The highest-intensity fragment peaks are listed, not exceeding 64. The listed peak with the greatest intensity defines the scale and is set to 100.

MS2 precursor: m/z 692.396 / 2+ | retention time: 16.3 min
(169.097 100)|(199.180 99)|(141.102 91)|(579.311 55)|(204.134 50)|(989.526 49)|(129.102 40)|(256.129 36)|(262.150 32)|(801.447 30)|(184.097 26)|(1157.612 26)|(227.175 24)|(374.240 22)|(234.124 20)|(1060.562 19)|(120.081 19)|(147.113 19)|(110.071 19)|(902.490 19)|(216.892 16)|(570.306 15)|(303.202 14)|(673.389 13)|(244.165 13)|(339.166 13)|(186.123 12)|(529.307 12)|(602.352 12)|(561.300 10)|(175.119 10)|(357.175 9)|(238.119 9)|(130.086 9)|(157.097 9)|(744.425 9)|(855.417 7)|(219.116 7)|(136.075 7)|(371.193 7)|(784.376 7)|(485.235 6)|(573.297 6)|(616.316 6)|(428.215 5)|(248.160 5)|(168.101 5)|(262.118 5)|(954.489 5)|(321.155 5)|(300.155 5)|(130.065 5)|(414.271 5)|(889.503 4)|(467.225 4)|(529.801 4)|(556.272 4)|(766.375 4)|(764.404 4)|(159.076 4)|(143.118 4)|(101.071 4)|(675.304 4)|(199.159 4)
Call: IIPASTGAAK[Succinyl]AVGK
ID confidence: 90%
Modified residues: succinylation on K10
Molecular formula: C61H106N16O20
Intensity explained: 73%
Bonds covered: 12 of 13
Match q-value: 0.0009
Observed mass: 1382.777 Da
What each peak is:
m/z 129.102: y1-H2O
m/z 130.086: y1-NH3
m/z 141.102: PA-CO internal
m/z 147.113: y1
m/z 157.097: VG internal
m/z 159.076: AS internal
m/z 169.097: PA internal
m/z 186.123: y2-H2O
m/z 199.180: a2
m/z 204.134: y2
m/z 227.175: b2
m/z 238.119: PAS-H2O internal
m/z 256.129: PAS internal
m/z 300.155: AK[Succinyl] internal
m/z 303.202: y3
m/z 357.175: PAST internal
m/z 371.193: AAK[Succinyl] internal
m/z 374.240: y4
m/z 428.215: GAAK[Succinyl] internal
m/z 485.235: PASTGA internal
m/z 570.306: y12-H2O^2
m/z 579.311: y12^2
m/z 602.352: y5
m/z 673.389: y6
m/z 744.425: y7
m/z 801.447: y8
m/z 902.490: y9
m/z 989.526: y10
m/z 1060.562: y11
m/z 1157.612: y12

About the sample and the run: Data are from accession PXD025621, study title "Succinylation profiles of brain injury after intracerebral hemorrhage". The origin of the sample is Mus musculus. The study asks how lysine succinylation of brain proteins changes after intracerebral hemorrhage in mice. Hemorrhage was induced by collagenase injection into the left striatum, with saline-injected sham controls. Brain tissue was taken 3 days later for label-free quantitative succinylproteomics, with three biological replicates per group. Conditions of this sample: strain: C57BL/6; material: brain tissue; treatment: sham (saline injection); time: 3 days after surgery; extract: succinyllysine-enriched peptides. The digest was prepared with trypsin. Fragmentation by HCD; spectra measured on Q Exactive HF.